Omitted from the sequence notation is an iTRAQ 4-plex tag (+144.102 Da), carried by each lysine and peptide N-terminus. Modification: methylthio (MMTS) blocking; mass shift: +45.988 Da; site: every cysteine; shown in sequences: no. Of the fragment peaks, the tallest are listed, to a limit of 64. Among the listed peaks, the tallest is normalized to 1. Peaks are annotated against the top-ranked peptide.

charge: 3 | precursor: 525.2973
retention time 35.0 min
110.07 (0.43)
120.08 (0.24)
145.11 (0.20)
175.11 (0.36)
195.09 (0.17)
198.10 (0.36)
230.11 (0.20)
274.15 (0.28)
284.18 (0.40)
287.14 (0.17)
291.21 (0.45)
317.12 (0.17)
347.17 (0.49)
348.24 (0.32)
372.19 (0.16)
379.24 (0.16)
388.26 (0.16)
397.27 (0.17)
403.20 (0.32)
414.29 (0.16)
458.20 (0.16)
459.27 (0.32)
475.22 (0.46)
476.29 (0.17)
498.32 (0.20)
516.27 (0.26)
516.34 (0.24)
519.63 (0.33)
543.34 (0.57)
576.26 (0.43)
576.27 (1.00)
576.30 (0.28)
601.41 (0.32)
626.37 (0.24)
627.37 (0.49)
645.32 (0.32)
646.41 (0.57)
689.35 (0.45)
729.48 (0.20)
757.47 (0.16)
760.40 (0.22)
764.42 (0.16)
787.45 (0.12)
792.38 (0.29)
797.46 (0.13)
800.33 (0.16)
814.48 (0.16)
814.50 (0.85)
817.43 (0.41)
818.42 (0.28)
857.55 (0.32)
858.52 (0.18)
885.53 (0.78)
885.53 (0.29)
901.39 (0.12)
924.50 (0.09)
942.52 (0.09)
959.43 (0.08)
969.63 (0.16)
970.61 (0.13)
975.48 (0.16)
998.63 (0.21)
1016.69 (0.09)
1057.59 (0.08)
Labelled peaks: int(TQG) 287.14, y3 347.17, y7-NH3++ 372.19, b5++ 379.24, b2-NH3 397.27, b2 414.29, y4-NH3 458.20, y4 475.22, y10++ 516.27, prec-NH3+++ 519.63, b3 543.34, y5 576.27, b4-H2O 626.37, b4-NH3 627.37, y6 689.35, b5 757.47, y7 760.40, prec++ 787.45, b6-NH3 797.46, b6 814.50, b7 885.53, b8 998.63
Leading candidate: RLETLGALTQGDR - 99%
Modifications: only the fixed ones
Bonds covered: 8 of 12
Observed mass: 1572.870 Da
Stretches of unproven order: R1-L2, T4-L5, G11-R13

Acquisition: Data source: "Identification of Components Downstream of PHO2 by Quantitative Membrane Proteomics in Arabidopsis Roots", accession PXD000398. The origin of the sample is Arabidopsis thaliana. Sample details: material: root; fraction: SCX fraction 48. Proteins were digested with trypsin. Tandem mass spectra were obtained on TripleTOF 5600.